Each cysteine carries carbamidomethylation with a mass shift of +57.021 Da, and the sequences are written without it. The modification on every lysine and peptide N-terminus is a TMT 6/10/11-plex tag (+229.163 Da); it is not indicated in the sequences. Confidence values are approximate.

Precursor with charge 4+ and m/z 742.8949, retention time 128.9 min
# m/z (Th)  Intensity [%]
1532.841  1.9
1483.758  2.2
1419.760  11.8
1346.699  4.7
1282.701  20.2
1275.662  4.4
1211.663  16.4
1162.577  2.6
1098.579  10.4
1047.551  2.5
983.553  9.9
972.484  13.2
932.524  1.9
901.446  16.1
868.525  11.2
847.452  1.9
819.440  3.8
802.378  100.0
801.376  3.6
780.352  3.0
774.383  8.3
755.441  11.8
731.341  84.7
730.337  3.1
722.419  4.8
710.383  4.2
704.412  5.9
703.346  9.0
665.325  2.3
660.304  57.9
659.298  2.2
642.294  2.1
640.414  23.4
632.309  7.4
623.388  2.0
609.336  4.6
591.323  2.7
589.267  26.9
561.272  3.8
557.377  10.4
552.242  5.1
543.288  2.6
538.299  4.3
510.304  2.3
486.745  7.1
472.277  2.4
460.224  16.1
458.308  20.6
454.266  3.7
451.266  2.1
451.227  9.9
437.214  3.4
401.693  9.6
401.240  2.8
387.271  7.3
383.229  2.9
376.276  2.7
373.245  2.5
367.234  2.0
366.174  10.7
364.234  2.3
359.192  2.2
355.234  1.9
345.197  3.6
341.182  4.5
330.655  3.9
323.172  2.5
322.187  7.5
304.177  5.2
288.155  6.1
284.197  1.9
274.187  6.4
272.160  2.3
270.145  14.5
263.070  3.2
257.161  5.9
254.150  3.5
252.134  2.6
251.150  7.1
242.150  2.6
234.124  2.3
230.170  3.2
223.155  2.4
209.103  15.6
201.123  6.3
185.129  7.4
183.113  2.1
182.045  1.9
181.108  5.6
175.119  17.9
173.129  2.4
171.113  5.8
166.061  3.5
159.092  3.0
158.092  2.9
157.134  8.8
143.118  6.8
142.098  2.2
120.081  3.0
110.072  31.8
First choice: DDEAAAVALSSLIHALDDLDM(ox)VAIVR
Chance of being right: 99%
Formula: C125[13C]4H215N32[15N]O44S
Calculated mass: 2967.5426 Da
Share of listed intensity explained: 84%
Bond coverage: 21 of 25
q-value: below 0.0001
Organism: Homo sapiens
Observed mass: 2967.550 Da
Residues the ladder does not order: L9-I13
Assigned peaks: 110.072 -> immonium H, 143.118 -> int AV-CO, 157.134 -> int AL-CO, 158.092 -> y1-NH3, 171.113 -> int AV, 173.129 -> int LS-CO, 175.119 -> y1, 181.108 -> int HA-CO, 183.113 -> int LS-H2O, 185.129 -> int AL, 201.123 -> int LS, 209.103 -> int HA, 223.155 -> int IH-CO, 230.170 -> cleaved tag, 242.150 -> int AAV, 251.150 -> int IH, 254.150 -> int ALS-H2O, 257.161 -> y2-NH3, 263.070 -> int DM(ox), 270.145 -> int LSS-H2O, 272.160 -> int ALS, 274.187 -> y2, 284.197 -> int VAL, 288.155 -> int LSS, 322.187 -> int IHA, 345.197 -> b1, 355.234 -> int AVAL, 359.192 -> int ALSS, 364.234 -> int LIH, 387.271 -> y3, 401.240 -> int LSSL, 437.214 -> int HALD, 451.266 -> int SLIH, 458.308 -> y4, 460.224 -> b2, 557.377 -> y5, 561.272 -> a3, 589.267 -> b3, 632.309 -> a4, 640.414 -> y6-CH4SO, 642.294 -> b4-H2O, 660.304 -> b4, 703.346 -> a5, 704.412 -> y6, 731.341 -> b5, 755.441 -> y7-CH4SO, 774.383 -> a6, 802.378 -> b6, 819.440 -> y7, 847.452 -> b15 2+, 868.525 -> y8-CH4SO, 901.446 -> b7, 932.524 -> y8, 972.484 -> b8, 983.553 -> y9-CH4SO, 1047.551 -> y9, 1098.579 -> y10-CH4SO, 1162.577 -> y10, 1211.663 -> y11-CH4SO, 1275.662 -> y11, 1282.701 -> y12-CH4SO, 1346.699 -> y12, 1419.760 -> y13-CH4SO, 1483.758 -> y13, 1532.841 -> y14-CH4SO

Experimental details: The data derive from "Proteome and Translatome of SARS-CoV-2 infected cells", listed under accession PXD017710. The sample was obtained from Homo sapiens. Human cells were infected with SARS-CoV-2 and their proteome and translatome were profiled at 2, 6, 10 and 24 hours after infection. Samples were multiplexed with TMT labelling, with a bridge channel of control sample, and the pooled multiplex was fractionated by high-pH reversed-phase chromatography. Recorded for this sample: run type: fraction series; material: cells; fraction: 7. Digestion enzyme: trypsin. Mass spectrometer Q Exactive HF, fragmentation HCD.